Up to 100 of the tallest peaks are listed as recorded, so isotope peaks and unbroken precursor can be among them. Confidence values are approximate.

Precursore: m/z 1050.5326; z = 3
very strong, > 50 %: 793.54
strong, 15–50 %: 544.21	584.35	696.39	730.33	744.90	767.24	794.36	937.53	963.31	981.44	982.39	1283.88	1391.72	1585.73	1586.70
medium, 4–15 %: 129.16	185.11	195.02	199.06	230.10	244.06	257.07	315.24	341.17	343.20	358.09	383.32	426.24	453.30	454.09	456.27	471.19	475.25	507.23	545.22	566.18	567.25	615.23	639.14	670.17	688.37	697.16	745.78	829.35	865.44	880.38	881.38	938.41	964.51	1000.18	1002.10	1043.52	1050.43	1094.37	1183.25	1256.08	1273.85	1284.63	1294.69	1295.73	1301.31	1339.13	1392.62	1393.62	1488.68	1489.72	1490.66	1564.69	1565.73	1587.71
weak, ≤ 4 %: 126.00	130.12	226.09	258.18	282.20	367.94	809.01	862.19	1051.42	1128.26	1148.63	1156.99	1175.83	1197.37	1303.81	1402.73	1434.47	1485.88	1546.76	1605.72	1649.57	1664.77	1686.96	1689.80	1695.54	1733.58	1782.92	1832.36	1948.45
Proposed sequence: QTGAILPPSPQMEITPPPPTFETSTQQQK
How sure: firm
PTMs: none; Chemical formula: C139H221N35O46S; Calculated monoisotopic mass: 3148.5751 Da; Mass error: +0.3 ppm; Share of listed intensity explained: 42%; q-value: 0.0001; Stretches of unproven order: Q1-T2, G3-A4, P7-S9, P10-I14, P19-F21, E22-K29
Fragment ions: 475.25 = y8++, 1294.69 = y11, 1391.72 = y12, 696.39 = y12++, 1488.68 = y13, 744.90 = y13++, 1585.73 = y14, 793.54 = y14++, 1686.96 = y15, 1283.88 = y23++, 230.10 = b2, 358.09 = b4, 471.19 = b5, 584.35 = b6, 865.44 = b9, 1564.69 = b15, 880.38 = b17++, 129.16 = y1-H2O, 615.23 = y5-NH3, 453.30 = b5-H2O, 1546.76 = b15-H2O, 1301.31 = b25-H2O++, 341.17 = b4-NH3 or b7++, 1295.73 = y11 13C, 1392.62 = y12 13C, 1586.70 = y14 13C

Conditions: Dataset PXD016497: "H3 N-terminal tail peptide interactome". Source organism: Xenopus laevis. Experimental condition: material: egg extract; extract: biotinylated H3.3 N-terminal tail peptide pull-down, streptavidin beads. Enzymatic digestion was performed using trypsin. Recorded with HCD fragmentation (instrument: Orbitrap Fusion). Fragment m/z values are accurate only to about 0.5.